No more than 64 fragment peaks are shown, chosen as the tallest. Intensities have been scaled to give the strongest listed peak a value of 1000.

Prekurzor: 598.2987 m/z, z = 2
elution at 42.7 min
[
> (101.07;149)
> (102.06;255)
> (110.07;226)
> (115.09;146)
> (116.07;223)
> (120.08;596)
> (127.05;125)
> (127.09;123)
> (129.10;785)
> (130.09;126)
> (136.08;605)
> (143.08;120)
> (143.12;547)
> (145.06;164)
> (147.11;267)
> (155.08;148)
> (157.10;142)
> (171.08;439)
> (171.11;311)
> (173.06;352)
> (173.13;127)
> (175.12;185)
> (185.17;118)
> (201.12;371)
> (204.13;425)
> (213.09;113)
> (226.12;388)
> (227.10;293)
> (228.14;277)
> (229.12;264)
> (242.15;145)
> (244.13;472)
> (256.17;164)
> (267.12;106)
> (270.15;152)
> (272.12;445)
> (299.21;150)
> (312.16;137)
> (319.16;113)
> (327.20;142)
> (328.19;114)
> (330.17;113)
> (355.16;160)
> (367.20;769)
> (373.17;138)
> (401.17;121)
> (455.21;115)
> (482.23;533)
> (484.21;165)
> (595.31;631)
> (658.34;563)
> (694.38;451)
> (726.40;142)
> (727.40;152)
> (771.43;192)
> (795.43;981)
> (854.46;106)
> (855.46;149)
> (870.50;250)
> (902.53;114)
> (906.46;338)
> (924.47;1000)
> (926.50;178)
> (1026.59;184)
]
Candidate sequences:
1. N[+0.9840]GVETVLDYGK (confidence 0.98)
Modifications: deamidation on N1 | Chemical formula: C52H82N12O20 | Theoretical neutral mass: 1194.5768 Da | Error: +5.0 ppm | Share of listed intensity explained: 57% | Observed mass: 1194.583 Da
Assignments: 102.06 imm E; 129.10 y1-H2O+; 130.09 y1-NH3+; 136.08 imm Y; 145.06 a2+; 147.11 y1+; 157.10 int. GV; 173.06 b2+; 173.13 int. TV-CO; 201.12 int. TV; 204.13 y2+; 229.12 int. VE; 244.13 a3+; 272.12 b3+; 312.16 int. VET-H2O; 328.19 int. VLD; 330.17 int. VET; 367.20 y3+; 373.17 a4+; 401.17 b4+; 482.23 y4+; 484.21 b5-H2O+; 595.31 y5+; 694.38 y6+; 795.43 y7+; 906.46 y8-H2O+; 924.47 y8+

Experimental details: Digestion protease: trypsin. Note that the data were acquired on Orbitrap Exploris 480 with HCD fragmentation.